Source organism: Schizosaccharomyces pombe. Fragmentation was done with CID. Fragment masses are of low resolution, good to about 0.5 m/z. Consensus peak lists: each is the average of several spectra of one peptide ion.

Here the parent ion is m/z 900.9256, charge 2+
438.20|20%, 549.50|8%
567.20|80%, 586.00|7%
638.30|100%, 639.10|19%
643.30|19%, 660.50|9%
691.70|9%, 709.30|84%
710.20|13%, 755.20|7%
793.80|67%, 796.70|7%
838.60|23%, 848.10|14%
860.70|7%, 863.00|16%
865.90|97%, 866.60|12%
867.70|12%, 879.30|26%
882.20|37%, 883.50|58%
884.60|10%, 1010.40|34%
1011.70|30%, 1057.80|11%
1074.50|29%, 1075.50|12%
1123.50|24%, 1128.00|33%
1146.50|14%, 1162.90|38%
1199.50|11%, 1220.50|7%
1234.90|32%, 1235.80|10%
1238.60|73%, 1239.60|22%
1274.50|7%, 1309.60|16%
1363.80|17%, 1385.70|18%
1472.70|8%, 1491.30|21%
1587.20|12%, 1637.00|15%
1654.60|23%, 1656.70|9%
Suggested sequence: TINSFDLDWAAEQYK (confident)
Elemental formula: C82H117N19O27 | Calculated monoisotopic mass: 1799.8366 Da | Share of listed intensity explained: 49% | Cleavages seen: 11 of 14 | Taxon: Schizosaccharomyces pombe | Order not shown by the fragments: T1-I2, D8-W9, Q13-Y14
Marked peaks: 438.20 = y3, 567.20 = y4, 638.30 = y5, 709.30 = y6, 710.20 = y6 isotope, 793.80 = y13^2+, 1010.40 = y8, 1074.50 = b9-H2O, 1123.50 = y9, 1146.50 = b10-NH3, 1220.50 = y10-H2O, 1238.60 = y10, 1239.60 = y10 isotope, 1363.80 = b12, 1385.70 = y11, 1472.70 = y12, 1654.60 = b14